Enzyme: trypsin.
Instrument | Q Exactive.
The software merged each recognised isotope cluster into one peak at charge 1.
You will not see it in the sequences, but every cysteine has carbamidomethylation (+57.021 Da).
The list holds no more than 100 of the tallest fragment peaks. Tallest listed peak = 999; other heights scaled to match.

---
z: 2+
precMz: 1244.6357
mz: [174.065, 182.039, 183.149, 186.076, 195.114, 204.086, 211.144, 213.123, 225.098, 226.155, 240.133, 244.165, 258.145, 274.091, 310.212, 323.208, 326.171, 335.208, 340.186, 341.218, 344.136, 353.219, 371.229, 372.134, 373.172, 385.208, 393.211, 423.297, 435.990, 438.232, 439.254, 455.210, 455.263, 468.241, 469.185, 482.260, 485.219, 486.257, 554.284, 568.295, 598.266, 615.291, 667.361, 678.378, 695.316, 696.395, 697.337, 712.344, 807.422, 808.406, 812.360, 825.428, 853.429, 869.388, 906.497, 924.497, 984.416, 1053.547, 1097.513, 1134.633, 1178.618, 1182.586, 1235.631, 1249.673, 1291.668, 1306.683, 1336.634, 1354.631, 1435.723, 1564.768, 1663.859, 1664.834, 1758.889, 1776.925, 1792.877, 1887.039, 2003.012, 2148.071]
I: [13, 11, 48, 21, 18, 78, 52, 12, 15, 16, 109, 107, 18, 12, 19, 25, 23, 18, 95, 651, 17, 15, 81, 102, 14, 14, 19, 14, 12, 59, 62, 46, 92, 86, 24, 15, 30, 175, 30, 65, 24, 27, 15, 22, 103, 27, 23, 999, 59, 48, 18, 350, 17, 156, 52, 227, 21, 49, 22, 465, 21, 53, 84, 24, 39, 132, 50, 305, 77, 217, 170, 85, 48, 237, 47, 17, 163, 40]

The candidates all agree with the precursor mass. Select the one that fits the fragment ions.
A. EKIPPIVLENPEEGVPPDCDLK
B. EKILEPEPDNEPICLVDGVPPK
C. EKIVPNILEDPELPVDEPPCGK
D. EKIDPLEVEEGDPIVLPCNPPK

Answer: D, EKIDPLEVEEGDPIVLPCNPPK. In terms of matched b and y ions, the counts are 2 for A, 6 for B, 2 for C and 21 for D.

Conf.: high
Annotated peaks:
- 183.149: internal PL-CO
- 195.114: internal PP
- 211.144: internal PL
- 226.155: y2-H2O
- 240.133: b2-H2O
- 244.165: y2
- 258.145: b2
- 310.212: internal PIV
- 323.208: y3-H2O
- 326.171: internal IDP
- 340.186: internal PLE
- 341.218: y3
- 353.219: b3-H2O
- 371.229: b3
- 372.134: internal PCN
- 423.297: internal PIVL
- 438.232: y4-NH3
- 439.254: internal IDPL
- 455.210: internal DPLE
- 455.263: y4
- 468.241: b4-H2O
- 469.185: internal PCNP
- 485.219: internal LPCN
- 486.257: b4
- 568.295: internal PLEVE
- 598.266: y5-NH3
- 615.291: y5
- 678.378: b6-H2O
- 695.316: y6-NH3
- 696.395: b6
- 697.337: internal PLEVEE
- 712.344: y6
- 807.422: b7-H2O
- 808.406: b7-NH3
- 825.428: b7
- 906.497: b8-H2O
- 924.497: b8
- 1053.547: b9
- 1134.633: y10
- 1182.586: b10
- 1235.631: precursor-H2O++
- 1306.683: y12
- 1336.634: b12-H2O
- 1354.631: b12
- 1435.723: y13
- 1564.768: b14
- 1776.925: b16
- 1792.877: y16
- 2003.012: y18